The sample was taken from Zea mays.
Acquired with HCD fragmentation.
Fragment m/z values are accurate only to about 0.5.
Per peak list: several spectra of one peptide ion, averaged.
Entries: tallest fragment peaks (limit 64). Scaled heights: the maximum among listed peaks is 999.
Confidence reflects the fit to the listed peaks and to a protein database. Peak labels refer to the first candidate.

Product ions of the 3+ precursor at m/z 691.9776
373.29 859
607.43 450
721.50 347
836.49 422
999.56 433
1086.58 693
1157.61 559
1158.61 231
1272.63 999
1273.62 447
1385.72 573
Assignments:
y3 +PEK	373.29
y5 +PH	607.43
y6 +N	721.50
y7 +D	836.49
y8 +Y	999.56
y9 +S	1086.58
y10 +A	1157.61
y11 +D	1272.63
y12 +L	1385.72
y10 M+1	1158.61
y11 M+1	1273.62
Proposed sequence: GC[+57.0215]DGSVLLDASYDNPHPEK
Confidence in the match: 0.99
Modifications: carbamidomethylation on C2 | Calculated monoisotopic mass: 2072.9109 Da | Bond coverage: 9 of 18 | Order not shown by the fragments: G1-L7, P15-H16, P17-K19